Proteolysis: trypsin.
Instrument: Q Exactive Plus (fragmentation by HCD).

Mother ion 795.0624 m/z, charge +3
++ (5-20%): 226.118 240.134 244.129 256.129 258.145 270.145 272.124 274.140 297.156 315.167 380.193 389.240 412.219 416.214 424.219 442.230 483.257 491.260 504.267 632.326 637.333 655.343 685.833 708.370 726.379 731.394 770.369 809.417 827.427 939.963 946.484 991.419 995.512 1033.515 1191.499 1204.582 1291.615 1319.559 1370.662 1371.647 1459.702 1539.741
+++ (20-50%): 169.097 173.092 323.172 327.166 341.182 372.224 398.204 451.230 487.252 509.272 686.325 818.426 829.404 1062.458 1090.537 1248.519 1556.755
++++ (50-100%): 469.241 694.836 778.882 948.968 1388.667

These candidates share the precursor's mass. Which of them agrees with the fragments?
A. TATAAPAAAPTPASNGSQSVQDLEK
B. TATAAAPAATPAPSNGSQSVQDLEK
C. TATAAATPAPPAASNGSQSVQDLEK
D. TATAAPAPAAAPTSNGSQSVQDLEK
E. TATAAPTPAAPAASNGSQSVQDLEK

Choose B, TATAAAPAATPAPSNGSQSVQDLEK. Compare the matched b and y ions: 17 for A, 25 for B, 15 for C, 13 for D and 13 for E.

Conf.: confident
Ion assignments: {"169.097": "internal AP", "173.092": "b(2)", "226.118": "internal ATA-H2O", "240.134": "internal AAP", "244.129": "internal ATA", "256.129": "b(3)-H2O", "258.145": "y(2)-H2O", "270.145": "internal ATP", "274.140": "b(3)", "297.156": "internal QSV-H2O", "315.167": "internal QSV", "327.166": "b(4)-H2O", "341.182": "internal PAAT", "389.240": "y(3)", "398.204": "b(5)-H2O", "416.214": "b(5)", "469.241": "b(6)-H2O", "487.252": "b(6)", "504.267": "y(4)", "509.272": "internal PAATPA", "632.326": "y(5)", "637.333": "b(8)-H2O", "655.343": "b(8)", "685.833": "y(13)-H2O^2", "686.325": "y(13)-NH3^2", "694.836": "y(13)^2", "708.370": "b(9)-H2O", "726.379": "b(9)", "731.394": "y(6)", "770.369": "y(15)-NH3^2", "778.882": "y(15)^2", "809.417": "b(10)-H2O", "818.426": "y(7)", "827.427": "b(10)", "829.404": "y(16)^2", "939.963": "y(19)-H2O^2", "946.484": "y(8)", "948.968": "y(19)^2", "995.512": "b(12)", "1033.515": "y(9)", "1090.537": "y(10)", "1204.582": "y(11)", "1291.615": "y(12)", "1370.662": "y(13)-H2O", "1371.647": "y(13)-NH3", "1388.667": "y(13)", "1459.702": "y(14)", "1539.741": "y(15)-NH3", "1556.755": "y(15)"}